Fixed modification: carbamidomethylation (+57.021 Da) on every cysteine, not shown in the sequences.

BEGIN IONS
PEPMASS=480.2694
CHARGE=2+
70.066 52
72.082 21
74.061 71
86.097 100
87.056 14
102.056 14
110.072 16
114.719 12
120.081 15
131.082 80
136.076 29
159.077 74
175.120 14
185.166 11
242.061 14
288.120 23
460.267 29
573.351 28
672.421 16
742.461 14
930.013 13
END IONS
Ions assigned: 72.082 imm V, 74.061 a1, 86.097 imm L/I, 102.056 imm E, 131.082 a2, 159.077 b2, 175.120 y1, 288.120 b3, 460.267 y3, 573.351 y4, 672.421 y5
Sequences that fit:
  TGEVIVWR, 99%
Theoretical neutral mass: 958.5236 Da
Precursor error: +0.7 ppm
Cleavages seen: 5 of 7
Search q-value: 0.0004
Source protein: Lethal giant larvae (Lgl)-like C-terminal domain-containing protein (SMACR_08603, A0A8S8ZWF4)
Residues: 528-535
Residues the ladder does not order: T1-G2, V6-W7

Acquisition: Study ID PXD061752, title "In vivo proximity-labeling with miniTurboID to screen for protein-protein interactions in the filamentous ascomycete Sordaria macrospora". The sample originates from Sordaria macrospora. Sample details: material: mycelium, biotin affinity-enriched proteins; medium: Biomalt maize medium. The protease here was trypsin. MS/MS acquired on Q Exactive HF. Fragments with a clear isotope pattern were recalculated as singly charged ions.